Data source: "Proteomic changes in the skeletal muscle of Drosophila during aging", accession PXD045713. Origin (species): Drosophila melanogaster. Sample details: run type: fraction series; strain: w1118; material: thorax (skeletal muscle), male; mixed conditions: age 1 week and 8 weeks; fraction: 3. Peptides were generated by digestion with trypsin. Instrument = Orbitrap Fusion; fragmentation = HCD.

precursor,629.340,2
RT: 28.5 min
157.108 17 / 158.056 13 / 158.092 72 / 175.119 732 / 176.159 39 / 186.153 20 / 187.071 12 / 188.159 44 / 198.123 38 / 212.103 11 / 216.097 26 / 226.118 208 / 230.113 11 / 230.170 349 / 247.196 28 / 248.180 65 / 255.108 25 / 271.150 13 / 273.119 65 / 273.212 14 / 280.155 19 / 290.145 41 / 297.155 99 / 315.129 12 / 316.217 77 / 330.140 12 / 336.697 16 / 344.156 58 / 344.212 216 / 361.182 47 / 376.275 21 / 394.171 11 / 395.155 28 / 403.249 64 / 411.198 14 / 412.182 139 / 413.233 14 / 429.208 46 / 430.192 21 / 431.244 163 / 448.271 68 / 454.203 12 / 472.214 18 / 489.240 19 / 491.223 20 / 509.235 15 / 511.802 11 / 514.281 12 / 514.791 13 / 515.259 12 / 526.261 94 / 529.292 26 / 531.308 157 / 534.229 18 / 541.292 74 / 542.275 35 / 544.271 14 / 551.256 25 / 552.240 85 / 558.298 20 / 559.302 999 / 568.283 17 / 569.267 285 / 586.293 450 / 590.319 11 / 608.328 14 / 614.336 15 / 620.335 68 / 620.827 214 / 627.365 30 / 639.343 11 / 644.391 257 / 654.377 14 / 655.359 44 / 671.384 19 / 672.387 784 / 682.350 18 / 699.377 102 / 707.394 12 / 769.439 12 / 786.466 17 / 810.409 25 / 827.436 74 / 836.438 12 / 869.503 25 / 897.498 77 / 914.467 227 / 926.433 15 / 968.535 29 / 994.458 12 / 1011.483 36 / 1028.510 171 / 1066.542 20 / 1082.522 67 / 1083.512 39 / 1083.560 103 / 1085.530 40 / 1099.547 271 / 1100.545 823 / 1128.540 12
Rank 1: (+229.16)-NSQIPQADR, probability 99%
Mods: a TMT 6/10/11-plex tag on the N-terminus
Formula: C49[13C]4H89N16[15N]O18
Calculated monoisotopic mass: 1256.6676 Da
Matched intensity: 72%
Bonds covered: 8 of 8
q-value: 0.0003
Protein's organism: Drosophila melanogaster
Observed mass: 1256.665 Da
Explained peaks: 175.12: y1 | 290.15: y2 | 361.18: y3 | 489.24: y4 | 586.29: y5 | 699.38: y6 | 827.44: y7 | 914.47: y8 | 344.21: b1 | 431.24: b2 | 559.30: b3 | 672.39: b4 | 769.44: b5 | 897.50: b6 | 968.54: b7 | 1083.56: b8 | 157.11: y1-18 | 158.09: y1-17 | 273.12: y2-17 | 344.16: y3-17 | 472.21: y4-17 | 568.28: y5-18 | 569.27: y5-17 | 682.35: y6-17 | 810.41: y7-17 | 413.23: b2-18 | 541.29: b3-18 | 542.28: b3-17 | 654.38: b4-18 | 655.36: b4-17 | 1066.54: b8-17 | 316.22: a1 | 403.25: a2 | 531.31: a3 | 644.39: a4 | 869.50: a6 | 620.34: p-18(2+) | 620.83: p-17(2+) | 187.07: AD internal | 198.12: PQ-28 internal | 216.10: SQ internal | 226.12: PQ internal | 297.16: PQA internal | 315.13: QAD internal | 412.18: PQAD internal | 230.17: intact tag